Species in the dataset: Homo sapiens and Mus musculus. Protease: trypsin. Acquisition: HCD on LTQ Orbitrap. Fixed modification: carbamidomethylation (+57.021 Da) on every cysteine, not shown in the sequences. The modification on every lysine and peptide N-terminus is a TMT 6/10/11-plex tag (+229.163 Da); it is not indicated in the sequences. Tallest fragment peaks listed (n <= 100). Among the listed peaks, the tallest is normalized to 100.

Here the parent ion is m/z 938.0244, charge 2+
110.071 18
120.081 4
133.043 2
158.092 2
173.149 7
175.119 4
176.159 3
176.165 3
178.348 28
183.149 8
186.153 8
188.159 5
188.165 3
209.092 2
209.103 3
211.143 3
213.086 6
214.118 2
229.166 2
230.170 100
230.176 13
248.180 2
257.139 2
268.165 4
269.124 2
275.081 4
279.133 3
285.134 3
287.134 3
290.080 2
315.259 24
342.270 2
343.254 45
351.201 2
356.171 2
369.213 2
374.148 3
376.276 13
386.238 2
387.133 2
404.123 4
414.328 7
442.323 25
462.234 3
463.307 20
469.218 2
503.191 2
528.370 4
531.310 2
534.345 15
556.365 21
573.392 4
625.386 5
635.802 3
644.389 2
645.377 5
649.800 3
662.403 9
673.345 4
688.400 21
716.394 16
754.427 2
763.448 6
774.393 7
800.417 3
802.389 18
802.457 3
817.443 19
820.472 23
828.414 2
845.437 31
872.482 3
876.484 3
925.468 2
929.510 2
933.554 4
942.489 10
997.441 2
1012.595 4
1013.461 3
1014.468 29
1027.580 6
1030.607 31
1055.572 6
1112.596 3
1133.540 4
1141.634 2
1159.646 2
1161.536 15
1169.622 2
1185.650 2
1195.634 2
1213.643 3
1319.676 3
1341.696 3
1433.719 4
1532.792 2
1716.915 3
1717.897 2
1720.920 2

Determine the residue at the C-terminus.
K, lysine.

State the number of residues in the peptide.
The peptide has 13 residues.

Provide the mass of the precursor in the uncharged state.
1874.034 Da = 2 × (m/z − 1.00728).

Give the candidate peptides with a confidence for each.
LVNCEPIGTQASK, probability 0.99

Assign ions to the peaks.
- 133.043: imm. C(cam)
- 183.149: PI-CO internal
- 211.143: PI internal
- 214.118: VN internal
- 230.170: tag ion
- 268.165: PIG internal
- 269.124: GTQ-H2O internal
- 275.081: NC internal
- 287.134: GTQ internal
- 290.080: CE internal
- 315.259: a1
- 343.254: b1
- 369.213: PIGT internal
- 374.148: VNC internal
- 376.276: y1
- 387.133: CEP internal
- 404.123: NCE internal
- 414.328: a2
- 442.323: b2
- 463.307: y2
- 503.191: VNCE internal
- 528.370: a3
- 534.345: y3
- 556.365: b3
- 644.389: y4-H2O
- 645.377: y4-NH3
- 662.403: y4
- 688.400: a4
- 716.394: b4
- 763.448: y5
- 802.457: y6-H2O
- 817.443: a5
- 820.472: y6
- 828.414: b5-NH3
- 845.437: b5
- 925.468: b6-NH3
- 929.510: p-NH3(2+)
- 933.554: y7
- 942.489: b6
- 1012.595: y8-H2O
- 1027.580: a7
- 1030.607: y8
- 1055.572: b7
- 1112.596: b8
- 1141.634: y9-H2O
- 1159.646: y9
- 1185.650: a9
- 1195.634: b9-H2O
- 1213.643: b9
- 1319.676: y10
- 1341.696: b10
- 1433.719: y11
- 1532.792: y12

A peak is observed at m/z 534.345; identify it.
Ion: y3. m/z: 534.345. Corresponds to the last 3 residues (ASK), charge 1+.

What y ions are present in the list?
y1, y2, y3, y4, y5, y6, y7, y8, y9, y10, y11 and y12.